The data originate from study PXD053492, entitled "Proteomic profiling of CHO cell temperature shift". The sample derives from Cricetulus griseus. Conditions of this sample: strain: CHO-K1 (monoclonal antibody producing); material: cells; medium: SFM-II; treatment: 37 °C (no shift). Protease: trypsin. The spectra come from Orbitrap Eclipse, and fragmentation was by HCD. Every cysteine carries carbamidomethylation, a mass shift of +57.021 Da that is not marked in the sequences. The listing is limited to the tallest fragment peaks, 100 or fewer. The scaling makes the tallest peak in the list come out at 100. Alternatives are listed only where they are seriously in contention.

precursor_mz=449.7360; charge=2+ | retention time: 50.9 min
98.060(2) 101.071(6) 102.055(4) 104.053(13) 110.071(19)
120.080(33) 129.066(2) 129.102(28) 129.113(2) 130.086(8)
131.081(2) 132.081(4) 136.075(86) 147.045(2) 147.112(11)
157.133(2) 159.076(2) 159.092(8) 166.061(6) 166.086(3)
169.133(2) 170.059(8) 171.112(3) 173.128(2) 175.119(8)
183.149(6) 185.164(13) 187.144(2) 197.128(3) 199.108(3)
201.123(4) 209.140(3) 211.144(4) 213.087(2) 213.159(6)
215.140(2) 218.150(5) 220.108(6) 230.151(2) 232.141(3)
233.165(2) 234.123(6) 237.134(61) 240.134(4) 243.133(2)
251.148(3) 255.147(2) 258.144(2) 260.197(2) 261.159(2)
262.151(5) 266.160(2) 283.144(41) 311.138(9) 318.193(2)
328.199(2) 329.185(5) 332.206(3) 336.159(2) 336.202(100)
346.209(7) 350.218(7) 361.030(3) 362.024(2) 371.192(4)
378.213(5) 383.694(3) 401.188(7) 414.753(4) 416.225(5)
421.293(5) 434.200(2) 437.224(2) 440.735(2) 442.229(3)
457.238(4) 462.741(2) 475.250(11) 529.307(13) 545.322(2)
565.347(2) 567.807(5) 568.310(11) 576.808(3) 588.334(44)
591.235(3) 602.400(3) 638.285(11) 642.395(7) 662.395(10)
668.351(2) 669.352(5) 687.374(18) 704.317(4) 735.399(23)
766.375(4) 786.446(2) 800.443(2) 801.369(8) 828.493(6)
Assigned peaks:
immonium Q	101.071
immonium E	102.055
immonium F	120.080
y1-H2O	129.102
y1-NH3	130.086
immonium Y	136.075
y1	147.112
y2-NH3	201.123
y2	218.150
a2	283.144
b2	311.138
y3-H2O	328.199
y3-NH3	329.185
y3	346.209
LEQ internal	371.192
precursor-H2O++	440.735
LEQA internal	442.229
y4-H2O	457.238
y4	475.250
y5	588.334
y6	735.399
Match: YFLEQAK
Confidence: 99%
PTMs: none
Chemical formula: C43H63N9O12
Theoretical neutral mass: 897.4596 Da
Bonds covered: 6 of 6
Neutral mass: 897.457 Da
Residues the ladder does not order: none